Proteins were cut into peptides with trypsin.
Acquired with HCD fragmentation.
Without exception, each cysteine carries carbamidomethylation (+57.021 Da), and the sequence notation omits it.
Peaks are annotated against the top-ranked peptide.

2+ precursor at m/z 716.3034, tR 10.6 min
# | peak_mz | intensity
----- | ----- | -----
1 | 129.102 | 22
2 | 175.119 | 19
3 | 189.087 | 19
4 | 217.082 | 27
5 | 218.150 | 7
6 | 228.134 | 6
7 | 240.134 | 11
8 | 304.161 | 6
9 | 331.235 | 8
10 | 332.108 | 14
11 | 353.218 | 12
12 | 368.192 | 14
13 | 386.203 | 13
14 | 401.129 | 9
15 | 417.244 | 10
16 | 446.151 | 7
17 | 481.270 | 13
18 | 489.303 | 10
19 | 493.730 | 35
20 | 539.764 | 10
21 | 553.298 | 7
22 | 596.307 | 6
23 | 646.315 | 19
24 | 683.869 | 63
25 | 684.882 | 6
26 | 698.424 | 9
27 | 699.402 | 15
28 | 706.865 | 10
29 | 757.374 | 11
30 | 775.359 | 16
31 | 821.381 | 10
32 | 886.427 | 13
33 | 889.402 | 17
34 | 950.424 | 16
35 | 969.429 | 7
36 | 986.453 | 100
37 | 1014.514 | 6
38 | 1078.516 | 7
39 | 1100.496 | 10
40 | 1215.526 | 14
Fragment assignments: {"y1": 175.119, "y2": 304.161, "y3": 417.244, "y5": 646.315, "y6": 775.359, "y7": 889.402, "y8": 986.453, "y8(2+)": 493.730, "y9": 1100.496, "y10": 1215.526, "b2": 217.082, "b3": 332.108, "b4": 446.151, "y8-17": 969.429, "a2": 189.087}
Rank 1: SEDNPNENDLER
How sure: 99%
Could also be: none
Modifications: none; Formula: C55H86N18O27; Calculated monoisotopic mass: 1430.5910 Da; Precursor mass error: +0.9 ppm; Bond coverage: 9 of 11; Neutral mass: 1430.592 Da; Order taken from the database: S1-E2, N8-D9